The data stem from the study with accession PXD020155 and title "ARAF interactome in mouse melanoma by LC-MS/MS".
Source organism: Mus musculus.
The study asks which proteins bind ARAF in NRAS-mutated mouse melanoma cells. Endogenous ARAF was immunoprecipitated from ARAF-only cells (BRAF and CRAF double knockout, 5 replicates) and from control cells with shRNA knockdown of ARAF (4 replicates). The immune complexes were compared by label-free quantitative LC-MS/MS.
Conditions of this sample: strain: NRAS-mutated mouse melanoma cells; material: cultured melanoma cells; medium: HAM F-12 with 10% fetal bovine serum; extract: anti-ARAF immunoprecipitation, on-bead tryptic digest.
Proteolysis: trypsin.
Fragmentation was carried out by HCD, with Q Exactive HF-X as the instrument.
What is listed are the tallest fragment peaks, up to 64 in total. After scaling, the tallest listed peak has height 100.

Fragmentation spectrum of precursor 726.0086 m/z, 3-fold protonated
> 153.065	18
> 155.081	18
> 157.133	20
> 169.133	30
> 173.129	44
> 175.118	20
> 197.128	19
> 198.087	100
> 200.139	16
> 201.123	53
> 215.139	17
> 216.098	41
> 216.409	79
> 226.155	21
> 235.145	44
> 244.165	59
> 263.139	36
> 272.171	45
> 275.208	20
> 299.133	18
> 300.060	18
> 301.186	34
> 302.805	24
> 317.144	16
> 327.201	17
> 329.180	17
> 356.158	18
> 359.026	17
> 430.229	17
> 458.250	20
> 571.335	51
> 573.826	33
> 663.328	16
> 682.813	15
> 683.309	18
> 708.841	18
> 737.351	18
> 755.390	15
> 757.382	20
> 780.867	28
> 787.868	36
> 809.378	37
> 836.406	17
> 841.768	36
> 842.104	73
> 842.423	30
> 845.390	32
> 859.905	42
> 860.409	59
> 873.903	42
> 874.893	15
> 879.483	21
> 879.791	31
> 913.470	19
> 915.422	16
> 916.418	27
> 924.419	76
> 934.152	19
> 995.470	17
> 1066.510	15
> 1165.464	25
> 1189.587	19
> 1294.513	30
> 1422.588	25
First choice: GSAITGPVAKEC[Glutathione]ADLWPR (likely)
Observed mass: 2175.004 Da
Fragment ions:
> 153.065	18 none
> 155.081	18 none
> 157.133	20 none
> 169.133	30 none
> 173.129	44 none
> 175.118	20 y1
> 197.128	19 none
> 198.087	100 b3-H2O
> 200.139	16 none
> 201.123	53 none
> 215.139	17 none
> 216.098	41 b3
> 216.409	79 none
> 226.155	21 none
> 235.145	44 none
> 244.165	59 none
> 263.139	36 none
> 272.171	45 y2
> 275.208	20 none
> 299.133	18 none
> 300.060	18 none
> 301.186	34 a4
> 302.805	24 none
> 317.144	16 none
> 327.201	17 none
> 329.180	17 b4
> 356.158	18 none
> 359.026	17 none
> 430.229	17 b5
> 458.250	20 y3
> 571.335	51 y4
> 573.826	33 none
> 663.328	16 none
> 682.813	15 none
> 683.309	18 none
> 708.841	18 none
> 737.351	18 none
> 755.390	15 none
> 757.382	20 none
> 780.867	28 none
> 787.868	36 y11-H2O²⁺
> 809.378	37 none
> 836.406	17 none
> 841.768	36 none
> 842.104	73 none
> 842.423	30 none
> 845.390	32 y12²⁺
> 859.905	42 none
> 860.409	59 none
> 873.903	42 y13²⁺
> 874.893	15 none
> 879.483	21 none
> 879.791	31 none
> 913.470	19 none
> 915.422	16 y14-H2O²⁺
> 916.418	27 none
> 924.419	76 y14²⁺
> 934.152	19 none
> 995.470	17 none
> 1066.510	15 none
> 1165.464	25 y7
> 1189.587	19 none
> 1294.513	30 y8
> 1422.588	25 y9